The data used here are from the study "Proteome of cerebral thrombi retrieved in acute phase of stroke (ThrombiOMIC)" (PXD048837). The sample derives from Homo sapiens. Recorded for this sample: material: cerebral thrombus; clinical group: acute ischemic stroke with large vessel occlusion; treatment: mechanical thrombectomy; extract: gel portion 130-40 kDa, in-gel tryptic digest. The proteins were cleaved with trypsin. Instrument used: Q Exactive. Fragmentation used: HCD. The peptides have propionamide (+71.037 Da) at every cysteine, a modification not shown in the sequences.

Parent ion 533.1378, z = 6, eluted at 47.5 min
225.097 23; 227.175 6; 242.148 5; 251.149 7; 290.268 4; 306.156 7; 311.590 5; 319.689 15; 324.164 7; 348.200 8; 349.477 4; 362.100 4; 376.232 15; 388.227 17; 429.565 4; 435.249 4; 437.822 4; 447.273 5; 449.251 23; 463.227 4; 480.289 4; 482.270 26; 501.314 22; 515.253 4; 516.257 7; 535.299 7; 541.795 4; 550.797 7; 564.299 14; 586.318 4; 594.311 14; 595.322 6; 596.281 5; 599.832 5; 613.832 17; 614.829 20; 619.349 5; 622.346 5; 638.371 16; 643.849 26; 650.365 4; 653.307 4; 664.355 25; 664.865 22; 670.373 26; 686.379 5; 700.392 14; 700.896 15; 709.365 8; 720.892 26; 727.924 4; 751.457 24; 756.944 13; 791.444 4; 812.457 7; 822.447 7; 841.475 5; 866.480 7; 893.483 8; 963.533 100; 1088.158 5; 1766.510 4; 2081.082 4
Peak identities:
388.227,y3 +NVR
501.314,y4 +L
638.371,y5 +H
319.689,y5 2+
751.457,y6 +I
376.232,y6 2+
866.480,y7 +D
963.533,y8 +P
482.270,y8 2+
550.797,y9 2+ +H
594.311,y10 2+ +S
643.849,y11 2+ +V
429.565,y11 3+
700.392,y12 2+ +L
756.944,y13 2+ +L
449.251,b4
619.349,b6 +VA
586.318,b11 2+
614.829,b12 2+ +G
664.355,b13 2+ +V
720.892,b14 2+ +I
841.475,b16 2+ +IQ
541.795,y9-H2O 2+
812.457,y14-NH3 2+
225.097,SH internal
227.175,II internal
242.148,IQ internal
251.149,IH internal
306.156,VSH-H2O internal
324.164,VSH internal
348.200,PIH internal
447.273,PIHV internal
463.227,HPDI internal
700.896,y12 2+ 13C
Possible identities:
1) TPIHVAISSQHGVIIQLLVSHPDIHLNVR - 0.99
Mods: none | Theoretical neutral mass: 3192.7884 Da | Error: -1.6 ppm | Intensity explained: 72% | Protein match: Rabankyrin-5 (ANKFY1, Q9P2R3) | Neutral mass: 3192.783 Da | Order taken from the database: T1-H4, V5-A6, I7-H11, I15-Q16, N27-R29